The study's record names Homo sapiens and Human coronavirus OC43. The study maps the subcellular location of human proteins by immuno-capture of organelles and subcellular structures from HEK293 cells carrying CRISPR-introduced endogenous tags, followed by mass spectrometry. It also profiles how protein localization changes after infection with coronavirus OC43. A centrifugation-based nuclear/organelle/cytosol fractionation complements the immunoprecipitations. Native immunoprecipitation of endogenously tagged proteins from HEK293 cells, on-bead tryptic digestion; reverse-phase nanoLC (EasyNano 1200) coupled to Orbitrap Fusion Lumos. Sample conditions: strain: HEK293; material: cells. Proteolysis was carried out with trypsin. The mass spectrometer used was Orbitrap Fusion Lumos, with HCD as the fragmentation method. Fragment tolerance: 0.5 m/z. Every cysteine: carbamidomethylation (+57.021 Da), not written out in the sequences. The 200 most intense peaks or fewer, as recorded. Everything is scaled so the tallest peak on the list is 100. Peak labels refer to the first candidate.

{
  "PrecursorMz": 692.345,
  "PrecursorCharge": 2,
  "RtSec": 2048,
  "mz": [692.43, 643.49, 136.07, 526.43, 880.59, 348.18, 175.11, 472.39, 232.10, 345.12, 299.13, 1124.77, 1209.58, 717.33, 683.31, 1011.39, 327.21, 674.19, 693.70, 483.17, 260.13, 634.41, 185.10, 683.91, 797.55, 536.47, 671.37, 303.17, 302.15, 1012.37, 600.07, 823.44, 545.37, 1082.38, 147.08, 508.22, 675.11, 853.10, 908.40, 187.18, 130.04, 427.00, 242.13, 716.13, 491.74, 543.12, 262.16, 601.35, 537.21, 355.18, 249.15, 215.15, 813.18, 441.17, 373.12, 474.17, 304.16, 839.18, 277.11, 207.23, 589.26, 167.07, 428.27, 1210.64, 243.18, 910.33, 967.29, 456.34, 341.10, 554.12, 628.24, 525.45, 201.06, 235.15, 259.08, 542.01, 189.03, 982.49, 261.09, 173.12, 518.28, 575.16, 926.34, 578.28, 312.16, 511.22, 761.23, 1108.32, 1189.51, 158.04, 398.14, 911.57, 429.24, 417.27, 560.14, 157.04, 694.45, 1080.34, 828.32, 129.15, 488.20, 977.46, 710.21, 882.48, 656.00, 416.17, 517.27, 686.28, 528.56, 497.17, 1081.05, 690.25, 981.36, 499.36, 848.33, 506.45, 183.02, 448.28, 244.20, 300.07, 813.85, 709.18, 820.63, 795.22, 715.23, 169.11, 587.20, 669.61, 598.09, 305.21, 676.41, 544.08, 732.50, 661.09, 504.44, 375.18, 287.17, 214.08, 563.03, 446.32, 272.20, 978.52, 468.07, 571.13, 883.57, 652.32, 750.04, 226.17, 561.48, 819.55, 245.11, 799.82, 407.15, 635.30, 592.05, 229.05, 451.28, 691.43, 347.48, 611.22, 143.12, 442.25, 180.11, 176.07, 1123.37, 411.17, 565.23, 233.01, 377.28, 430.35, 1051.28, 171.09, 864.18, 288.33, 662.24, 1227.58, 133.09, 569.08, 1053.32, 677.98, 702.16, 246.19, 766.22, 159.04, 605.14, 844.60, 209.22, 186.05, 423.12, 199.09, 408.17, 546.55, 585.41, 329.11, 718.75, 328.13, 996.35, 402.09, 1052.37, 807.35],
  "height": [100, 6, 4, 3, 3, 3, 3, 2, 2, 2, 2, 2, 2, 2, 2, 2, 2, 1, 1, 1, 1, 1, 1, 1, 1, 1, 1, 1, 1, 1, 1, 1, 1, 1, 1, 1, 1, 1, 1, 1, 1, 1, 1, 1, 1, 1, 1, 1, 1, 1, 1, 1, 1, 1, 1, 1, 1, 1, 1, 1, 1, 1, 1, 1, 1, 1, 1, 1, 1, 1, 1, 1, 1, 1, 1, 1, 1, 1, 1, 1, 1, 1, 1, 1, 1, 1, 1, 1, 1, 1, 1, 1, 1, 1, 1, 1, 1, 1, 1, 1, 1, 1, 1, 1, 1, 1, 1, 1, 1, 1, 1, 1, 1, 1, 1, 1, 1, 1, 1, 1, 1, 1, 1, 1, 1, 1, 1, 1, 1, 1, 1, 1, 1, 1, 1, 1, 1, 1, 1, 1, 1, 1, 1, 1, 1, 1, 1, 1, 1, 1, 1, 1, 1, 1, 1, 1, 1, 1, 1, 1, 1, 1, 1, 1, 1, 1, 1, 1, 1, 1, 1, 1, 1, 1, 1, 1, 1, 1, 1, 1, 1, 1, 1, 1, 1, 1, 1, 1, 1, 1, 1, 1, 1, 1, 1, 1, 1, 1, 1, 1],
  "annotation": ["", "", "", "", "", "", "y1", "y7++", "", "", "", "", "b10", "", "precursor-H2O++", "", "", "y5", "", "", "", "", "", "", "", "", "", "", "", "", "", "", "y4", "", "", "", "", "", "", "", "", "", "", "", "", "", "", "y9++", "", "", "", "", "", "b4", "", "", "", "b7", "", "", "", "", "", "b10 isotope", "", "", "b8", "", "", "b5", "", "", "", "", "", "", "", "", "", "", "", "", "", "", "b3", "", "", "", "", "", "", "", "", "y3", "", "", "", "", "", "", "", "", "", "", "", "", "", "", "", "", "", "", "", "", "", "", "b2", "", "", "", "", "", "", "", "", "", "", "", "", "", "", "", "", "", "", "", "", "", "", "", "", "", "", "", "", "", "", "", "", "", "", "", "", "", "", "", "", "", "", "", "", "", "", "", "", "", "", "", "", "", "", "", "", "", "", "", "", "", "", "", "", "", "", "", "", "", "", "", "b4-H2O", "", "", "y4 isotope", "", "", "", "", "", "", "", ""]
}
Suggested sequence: [-17.0265]-QAEELREQLER, probability 99%
Monoisotopic mass: 1382.6790 Da
Intensity explained: 7%
Cleavages seen: 8 of 10